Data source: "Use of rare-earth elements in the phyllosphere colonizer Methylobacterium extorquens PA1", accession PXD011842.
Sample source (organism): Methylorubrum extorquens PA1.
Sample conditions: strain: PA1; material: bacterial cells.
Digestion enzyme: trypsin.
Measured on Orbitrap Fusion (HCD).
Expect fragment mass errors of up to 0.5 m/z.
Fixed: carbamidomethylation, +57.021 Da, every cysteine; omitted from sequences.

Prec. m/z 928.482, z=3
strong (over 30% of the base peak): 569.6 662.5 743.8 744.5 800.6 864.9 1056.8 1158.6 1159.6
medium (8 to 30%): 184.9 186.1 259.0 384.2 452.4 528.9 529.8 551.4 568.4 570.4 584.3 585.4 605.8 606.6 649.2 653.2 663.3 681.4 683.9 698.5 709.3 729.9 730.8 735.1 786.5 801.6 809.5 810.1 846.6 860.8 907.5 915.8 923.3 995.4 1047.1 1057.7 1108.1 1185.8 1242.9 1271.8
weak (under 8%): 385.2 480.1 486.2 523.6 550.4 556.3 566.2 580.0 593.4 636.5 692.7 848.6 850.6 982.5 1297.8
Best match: AAADHLLEHHDIYIQPINYPTVPR
Confidence in the match: firm
Other contenders: none close
Mods: none | Calculated monoisotopic mass: 2782.4191 Da | Explained intensity: 45% | Neutral mass: 2782.424 Da
Matched peaks: 186.1: a3 or y3++, 528.9: y9++, 551.4: y5-H2O or a6, 569.6: y5, 605.8: b11++, 662.5: b12++, 735.1: b13-H2O++, 743.8: b13++, 800.6: b14++, 846.6: y7, 864.9: b15++, 982.5: y16++, 1056.8: y9, 1057.7: y9 M+1, 1108.1: b19++, 1297.8: y11